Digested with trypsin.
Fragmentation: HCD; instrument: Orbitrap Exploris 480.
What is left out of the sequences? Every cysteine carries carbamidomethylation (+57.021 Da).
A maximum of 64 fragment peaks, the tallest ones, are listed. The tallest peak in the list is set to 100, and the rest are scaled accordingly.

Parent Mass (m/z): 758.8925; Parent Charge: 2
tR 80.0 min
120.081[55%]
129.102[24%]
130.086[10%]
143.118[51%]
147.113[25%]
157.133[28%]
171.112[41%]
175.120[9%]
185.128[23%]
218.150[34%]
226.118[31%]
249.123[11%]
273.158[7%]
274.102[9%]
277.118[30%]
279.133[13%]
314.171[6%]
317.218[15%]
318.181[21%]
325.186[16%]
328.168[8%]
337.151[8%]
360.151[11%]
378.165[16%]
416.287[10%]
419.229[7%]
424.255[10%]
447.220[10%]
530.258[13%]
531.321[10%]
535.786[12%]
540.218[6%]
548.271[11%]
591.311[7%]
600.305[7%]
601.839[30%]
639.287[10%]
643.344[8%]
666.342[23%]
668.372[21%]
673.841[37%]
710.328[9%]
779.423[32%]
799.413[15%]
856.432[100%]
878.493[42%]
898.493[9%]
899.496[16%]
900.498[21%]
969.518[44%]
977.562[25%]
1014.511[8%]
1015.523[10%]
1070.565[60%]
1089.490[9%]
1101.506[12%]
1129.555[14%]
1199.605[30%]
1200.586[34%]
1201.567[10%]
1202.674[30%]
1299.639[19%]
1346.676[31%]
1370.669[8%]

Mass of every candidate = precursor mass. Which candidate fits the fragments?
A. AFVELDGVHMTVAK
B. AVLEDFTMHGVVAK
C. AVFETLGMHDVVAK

The answer is AVFETLGMHDVVAK, option C.

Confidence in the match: 0.99
Peaks accounted for: F immonium 120.081 | y1-H2O 129.102 | y1-NH3 130.086 | a2 143.118 | y1 147.113 | b2 171.112 | y2 218.150 | FE-CO internal 249.123 | FE internal 277.118 | y3 317.218 | b3 318.181 | FET internal 378.165 | y4 416.287 | a4 419.229 | b4 447.220 | b5-H2O 530.258 | y10 2+ 535.786 | b5 548.271 | y11 2+ 600.305 | b6-H2O 643.344 | y6 668.372 | y12 2+ 673.841 | y7 799.413 | y8 856.432 | y9 969.518 | y10 1070.565 | b10 1101.506 | y11 1199.605 | b12 1299.639 | y12 1346.676 | b13 1370.669
Further peaks fit a co-eluting peptide: AIEPQVVITTTTSR, 2+, precursor 758.42. Ions: y1 175.120 | b2 185.128 | b3 314.171 | y6 666.342 | y7 779.423 | y8 878.493 | y9 977.562 | y11 1202.674